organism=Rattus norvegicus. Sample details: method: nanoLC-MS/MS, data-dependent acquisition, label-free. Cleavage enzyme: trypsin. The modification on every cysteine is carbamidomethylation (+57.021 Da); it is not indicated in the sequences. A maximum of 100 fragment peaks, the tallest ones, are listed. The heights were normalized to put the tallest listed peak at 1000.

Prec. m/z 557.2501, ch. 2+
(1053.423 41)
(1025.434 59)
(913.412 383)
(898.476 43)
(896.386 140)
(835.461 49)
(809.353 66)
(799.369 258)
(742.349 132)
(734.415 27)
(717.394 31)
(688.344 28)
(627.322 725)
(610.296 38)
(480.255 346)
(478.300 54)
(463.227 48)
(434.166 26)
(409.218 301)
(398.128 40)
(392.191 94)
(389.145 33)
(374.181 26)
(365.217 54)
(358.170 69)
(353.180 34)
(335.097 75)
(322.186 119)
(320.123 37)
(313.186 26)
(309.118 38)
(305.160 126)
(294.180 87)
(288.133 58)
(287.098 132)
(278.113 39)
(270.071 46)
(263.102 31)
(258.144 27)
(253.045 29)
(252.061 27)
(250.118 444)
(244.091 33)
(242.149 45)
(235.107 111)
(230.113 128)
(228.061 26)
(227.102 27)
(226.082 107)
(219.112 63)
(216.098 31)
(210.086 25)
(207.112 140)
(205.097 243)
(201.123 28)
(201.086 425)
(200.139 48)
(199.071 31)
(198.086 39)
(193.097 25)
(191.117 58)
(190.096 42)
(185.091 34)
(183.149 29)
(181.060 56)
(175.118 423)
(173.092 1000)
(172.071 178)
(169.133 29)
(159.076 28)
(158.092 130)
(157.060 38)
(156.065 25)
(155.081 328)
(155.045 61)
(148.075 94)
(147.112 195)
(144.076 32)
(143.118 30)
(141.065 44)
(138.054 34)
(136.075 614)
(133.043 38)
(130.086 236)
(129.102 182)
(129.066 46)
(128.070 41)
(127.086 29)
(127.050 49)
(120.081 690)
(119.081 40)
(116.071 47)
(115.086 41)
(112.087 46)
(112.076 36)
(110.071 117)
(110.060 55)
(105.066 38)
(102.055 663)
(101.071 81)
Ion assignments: 102.055 imm E; 112.087 imm R-NH3; 120.081 imm F; 141.065 internal AS-H2O; 144.076 internal NG-CO; 158.092 y1-NH3; 159.076 internal AS; 172.071 internal NG; 173.092 a2; 175.118 y1; 191.117 internal FA-CO; 201.086 b2; 207.112 internal SF-CO; 216.098 internal EN-CO; 219.112 internal FA; 226.082 internal EN-H2O; 235.107 internal SF; 244.091 internal EN; 263.102 internal DF; 287.098 internal NGD; 305.160 y2-NH3; 320.123 internal GDF; 322.186 y2; 392.191 y3-NH3; 409.218 y3; 434.166 internal NGDF; 463.227 y4-NH3; 480.255 y4; 610.296 y5-NH3; 627.322 y5; 742.349 y6; 799.369 y7; 896.386 y8-NH3; 913.412 y8; 1025.434 y9-NH3
Best candidate: AENGDFASFR (near certain)
Modifications: none
Error: -2.7 ppm
Matched intensity: 60%